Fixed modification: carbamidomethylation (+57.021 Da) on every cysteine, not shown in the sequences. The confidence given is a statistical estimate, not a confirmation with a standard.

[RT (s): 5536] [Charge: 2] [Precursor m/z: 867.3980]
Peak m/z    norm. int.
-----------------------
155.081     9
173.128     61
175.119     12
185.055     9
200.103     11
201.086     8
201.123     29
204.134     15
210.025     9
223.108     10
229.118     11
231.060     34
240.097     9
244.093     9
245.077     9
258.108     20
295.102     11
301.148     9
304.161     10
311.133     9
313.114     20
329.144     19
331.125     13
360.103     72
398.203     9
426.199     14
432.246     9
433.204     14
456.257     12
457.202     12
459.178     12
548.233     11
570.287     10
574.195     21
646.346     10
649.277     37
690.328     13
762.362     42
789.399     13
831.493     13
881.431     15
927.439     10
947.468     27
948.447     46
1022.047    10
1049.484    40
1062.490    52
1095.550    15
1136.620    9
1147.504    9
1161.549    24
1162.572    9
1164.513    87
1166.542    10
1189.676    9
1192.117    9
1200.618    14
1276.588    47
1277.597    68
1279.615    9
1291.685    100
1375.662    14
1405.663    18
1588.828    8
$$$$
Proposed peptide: AGAEQLDTWLTDEER (confidence 0.99)
Modifications: none
Monoisotopic mass: 1732.7904 Da
Mass error: -5.2 ppm
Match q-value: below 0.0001
Observed mass: 1732.781 Da
Order taken from the database: A1-A3
Assignments: 175.119 = y1 | 200.103 = b3 | 240.097 = internal GAE-H2O | 258.108 = internal GAE | 301.148 = a4 | 304.161 = y2 | 311.133 = b4-H2O | 329.144 = b4 | 433.204 = y3 | 457.202 = b5 | 548.233 = y4 | 570.287 = b6 | 649.277 = y5 | 762.362 = y6 | 948.447 = y7 | 1049.484 = y8 | 1147.504 = y9-NH3 | 1164.513 = y9 | 1277.597 = y10 | 1405.663 = y11
Probable second peptide in the scan: EGGSIPVTLTFQEATGK/2 at m/z 867.95, with 204.134 = y2 | 244.093 = b3 | 331.125 = b4 | 881.431 = y8 | 1291.685 = y12

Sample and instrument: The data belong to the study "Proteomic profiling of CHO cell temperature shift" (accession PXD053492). Sample source (organism): Cricetulus griseus. Recorded for this sample: strain: CHO-K1 (monoclonal antibody producing); material: cells; medium: SFM-II; treatment: temperature shift to 31 °C. Proteolysis was carried out with trypsin. Acquisition details: instrument Orbitrap Eclipse, fragmentation HCD.